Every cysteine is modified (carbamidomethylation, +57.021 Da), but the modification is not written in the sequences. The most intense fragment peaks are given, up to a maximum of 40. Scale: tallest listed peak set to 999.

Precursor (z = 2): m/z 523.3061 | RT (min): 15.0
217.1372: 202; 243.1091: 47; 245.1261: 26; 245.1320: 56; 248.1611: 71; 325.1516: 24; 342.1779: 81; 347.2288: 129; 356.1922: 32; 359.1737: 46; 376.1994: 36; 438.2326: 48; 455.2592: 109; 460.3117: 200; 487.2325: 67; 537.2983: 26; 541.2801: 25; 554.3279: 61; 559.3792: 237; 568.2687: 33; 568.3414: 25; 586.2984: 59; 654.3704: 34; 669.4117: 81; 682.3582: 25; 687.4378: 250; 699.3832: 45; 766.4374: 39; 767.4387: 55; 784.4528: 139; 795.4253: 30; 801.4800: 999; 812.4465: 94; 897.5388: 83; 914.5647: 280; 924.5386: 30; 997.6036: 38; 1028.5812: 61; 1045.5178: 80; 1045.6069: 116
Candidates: {"MLNQVLVTK": "very high"}
Formula: C46H84N12O13S
Error: -2.4 ppm
Share of listed intensity explained: 79%
Bond coverage: 7 of 8
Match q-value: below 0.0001
From protein: Succinate--CoA ligase [ADP-forming] subunit beta (sucC, B2UMH5)
Residues whose order the peaks leave open: T8-K9
Peak labels: 217.1372 is a2, 243.1091 is internal NQ, 245.1320 is b2, 248.1611 is y2, 342.1779 is internal NQV, 347.2288 is y3, 356.1922 is internal LNQ, 359.1737 is b3, 455.2592 is internal LNQV, 460.3117 is y4, 487.2325 is b4, 559.3792 is y5, 586.2984 is b5, 682.3582 is b6-NH3, 687.4378 is y6, 699.3832 is b6, 784.4528 is y7-NH3, 801.4800 is y7, 897.5388 is y8-NH3, 914.5647 is y8, 1045.6069 is parent

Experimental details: The biological material was derived from Akkermansia muciniphila ATCC BAA-835. The sample: strain: ATCC BAA-835; treatment: monoculture; medium: BHI base medium; material: cell pellet; time: 24 h. The enzyme used for digestion was trypsin. The spectra were recorded on timsTOF Pro.